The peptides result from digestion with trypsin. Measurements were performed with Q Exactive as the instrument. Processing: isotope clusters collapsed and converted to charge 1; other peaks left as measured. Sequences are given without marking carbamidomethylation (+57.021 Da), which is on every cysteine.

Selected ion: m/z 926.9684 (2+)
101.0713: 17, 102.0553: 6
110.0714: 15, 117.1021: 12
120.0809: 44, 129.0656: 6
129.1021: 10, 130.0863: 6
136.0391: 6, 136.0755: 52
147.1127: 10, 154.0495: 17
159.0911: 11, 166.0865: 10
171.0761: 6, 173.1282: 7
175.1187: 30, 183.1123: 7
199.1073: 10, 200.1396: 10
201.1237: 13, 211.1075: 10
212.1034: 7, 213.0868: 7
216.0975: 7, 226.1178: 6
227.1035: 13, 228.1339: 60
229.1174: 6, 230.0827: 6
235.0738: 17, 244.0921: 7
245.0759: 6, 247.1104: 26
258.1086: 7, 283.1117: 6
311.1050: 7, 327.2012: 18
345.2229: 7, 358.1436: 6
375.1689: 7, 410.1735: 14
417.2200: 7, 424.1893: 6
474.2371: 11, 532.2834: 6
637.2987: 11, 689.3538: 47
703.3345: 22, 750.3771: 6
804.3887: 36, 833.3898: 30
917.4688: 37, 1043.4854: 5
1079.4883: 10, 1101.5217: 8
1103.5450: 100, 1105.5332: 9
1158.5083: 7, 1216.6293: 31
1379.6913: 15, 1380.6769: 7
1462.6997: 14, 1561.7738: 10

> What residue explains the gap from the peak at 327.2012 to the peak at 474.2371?
Taking the difference yields 147.0359, in agreement with methionine (M) with oxidation, residue mass 147.0354.

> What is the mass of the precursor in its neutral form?
Multiplying (m/z − 1.00728) by 2 gives a neutral mass of 1851.922 Da.

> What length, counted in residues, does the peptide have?
16 residues long.

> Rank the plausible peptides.
VQVM(ox)YIWIDGTGEGLR
Confidence: very high, 99%
Other candidates: n/a

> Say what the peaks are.
101.0713 immonium Q, 102.0553 immonium E, 136.0755 immonium Y, 159.0911 immonium W, 175.1187 y1+, 200.1396 a2+, 201.1237 int. ID-CO, 211.1075 b2-NH3+, 216.0975 int. GTG, 228.1339 b2+, 229.1174 int. ID, 244.0921 int. GEG, 247.1104 int. VM(ox), 283.1117 int. M(ox)Y-CO, 311.1050 int. M(ox)Y, 327.2012 b3+, 345.2229 y3+, 375.1689 int. QVM(ox), 410.1735 int. VM(ox)Y, 424.1893 int. M(ox)YI, 474.2371 b4+, 637.2987 b5+, 689.3538 y7+, 750.3771 b6+, 804.3887 y8+, 917.4688 y9+, 1103.5450 y10+, 1216.6293 y11+

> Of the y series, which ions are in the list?
y1, y3, y7, y8, y9, y10 and y11.

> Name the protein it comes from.
Glutamine synthetase (glulb, Q7ZVF2), residues 26 to 41.